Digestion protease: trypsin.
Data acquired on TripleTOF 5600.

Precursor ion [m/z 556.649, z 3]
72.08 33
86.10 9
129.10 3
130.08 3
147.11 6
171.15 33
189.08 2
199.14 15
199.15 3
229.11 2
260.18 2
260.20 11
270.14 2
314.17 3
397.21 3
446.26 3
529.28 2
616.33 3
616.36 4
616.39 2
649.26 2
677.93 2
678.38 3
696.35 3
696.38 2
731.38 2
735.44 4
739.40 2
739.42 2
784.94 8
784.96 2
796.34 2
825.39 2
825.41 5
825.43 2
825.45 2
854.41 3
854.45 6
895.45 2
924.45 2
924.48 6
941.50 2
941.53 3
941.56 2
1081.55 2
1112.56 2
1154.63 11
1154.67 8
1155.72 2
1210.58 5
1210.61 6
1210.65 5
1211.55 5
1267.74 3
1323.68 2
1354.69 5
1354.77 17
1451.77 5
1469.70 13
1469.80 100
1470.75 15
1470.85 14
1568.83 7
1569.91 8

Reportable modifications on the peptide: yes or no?
No, none to report.

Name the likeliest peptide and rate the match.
{"VVDSLGRPIDGLGEIK": "99%"}

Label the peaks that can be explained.
1469.80 [y14], 171.15 [a2], 72.08 [imm. V], 1354.77 [y13], 199.14 [b2], 260.20 [y2], 86.10 [imm. L/I], 784.94 [y15++], 1154.67 [y11], 1568.83 [y15], 924.48 [y9-NH3], 147.11 [y1], 1451.77 [y14-H2O], 616.36 [y6], 314.17 [b3], 1267.74 [y12], 446.26 [y4], 130.08 [y1-NH3], 941.53 [y9], 129.10 [y1-H2O], 229.11 [int ID], 696.38 [b14-NH3++], 731.38 [y7]